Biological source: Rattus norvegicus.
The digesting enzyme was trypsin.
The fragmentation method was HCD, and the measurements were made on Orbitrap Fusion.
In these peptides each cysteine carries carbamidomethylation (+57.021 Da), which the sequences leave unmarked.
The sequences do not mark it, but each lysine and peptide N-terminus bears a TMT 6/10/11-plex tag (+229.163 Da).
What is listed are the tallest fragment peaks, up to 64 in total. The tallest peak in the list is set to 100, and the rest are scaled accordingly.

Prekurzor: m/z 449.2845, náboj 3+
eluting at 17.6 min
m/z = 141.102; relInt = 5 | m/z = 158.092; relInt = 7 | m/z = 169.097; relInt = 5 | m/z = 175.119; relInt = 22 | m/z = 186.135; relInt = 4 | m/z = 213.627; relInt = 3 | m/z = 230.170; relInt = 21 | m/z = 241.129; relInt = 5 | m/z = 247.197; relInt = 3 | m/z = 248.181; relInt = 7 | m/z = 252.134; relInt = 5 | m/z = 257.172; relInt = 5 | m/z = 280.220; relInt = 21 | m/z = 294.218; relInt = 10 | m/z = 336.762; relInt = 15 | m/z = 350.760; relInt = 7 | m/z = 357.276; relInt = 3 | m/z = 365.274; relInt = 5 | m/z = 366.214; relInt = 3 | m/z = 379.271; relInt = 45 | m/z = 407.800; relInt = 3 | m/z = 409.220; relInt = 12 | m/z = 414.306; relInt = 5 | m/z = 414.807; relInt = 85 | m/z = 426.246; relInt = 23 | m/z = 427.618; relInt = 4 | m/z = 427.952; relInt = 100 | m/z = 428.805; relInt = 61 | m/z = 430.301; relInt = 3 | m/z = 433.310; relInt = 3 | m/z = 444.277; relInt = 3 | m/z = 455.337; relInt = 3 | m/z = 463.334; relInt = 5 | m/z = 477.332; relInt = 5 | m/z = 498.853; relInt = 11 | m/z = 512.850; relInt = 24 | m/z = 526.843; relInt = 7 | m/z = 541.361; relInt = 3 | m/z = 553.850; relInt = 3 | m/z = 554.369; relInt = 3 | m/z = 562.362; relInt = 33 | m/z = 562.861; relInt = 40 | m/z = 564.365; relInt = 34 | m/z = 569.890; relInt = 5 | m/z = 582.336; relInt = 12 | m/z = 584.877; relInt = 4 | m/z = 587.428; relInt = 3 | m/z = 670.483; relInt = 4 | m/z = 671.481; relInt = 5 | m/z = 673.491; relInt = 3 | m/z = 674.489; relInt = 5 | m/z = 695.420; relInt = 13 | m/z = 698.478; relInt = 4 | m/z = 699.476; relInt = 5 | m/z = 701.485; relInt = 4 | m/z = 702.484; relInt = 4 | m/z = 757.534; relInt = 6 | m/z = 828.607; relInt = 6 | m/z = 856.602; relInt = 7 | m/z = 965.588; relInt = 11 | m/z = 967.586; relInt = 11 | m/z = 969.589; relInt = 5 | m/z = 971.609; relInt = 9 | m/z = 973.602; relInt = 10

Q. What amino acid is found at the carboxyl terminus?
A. Arginine (R).

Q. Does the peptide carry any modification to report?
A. Yes. Reportable: oxidation on M7.

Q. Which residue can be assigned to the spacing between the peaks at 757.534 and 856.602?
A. Gap of 99.068 observed, consistent with residue mass 99.068 for valine (V).

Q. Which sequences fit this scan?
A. {"KLGVPAM[Oxidation]R": 0.99}

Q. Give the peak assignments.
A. 175.12 (y1), 587.43 (b1), 294.22 (b1 2+), 350.76 (b2 2+), 757.53 (b3), 379.27 (b3 2+), 856.60 (b4), 428.81 (b4 2+), 477.33 (b5 2+), 512.85 (b6 2+), 158.09 (y1-NH3), 426.25 (y4-CH4SO), 582.34 (y6-CH4SO), 695.42 (y7-CH4SO), 828.61 (a4), 427.95 (parent-CH4SO 3+), 230.17 (tag ion)

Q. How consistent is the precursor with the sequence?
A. Computed m/z 449.2845, giving 0.0 ppm error.

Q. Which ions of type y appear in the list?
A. y1.

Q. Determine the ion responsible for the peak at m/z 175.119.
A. mz=175.119; ion=y1; description=the last residue (R), charge 1+

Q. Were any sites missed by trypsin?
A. Yes, 1; the enzyme did not cut after K1.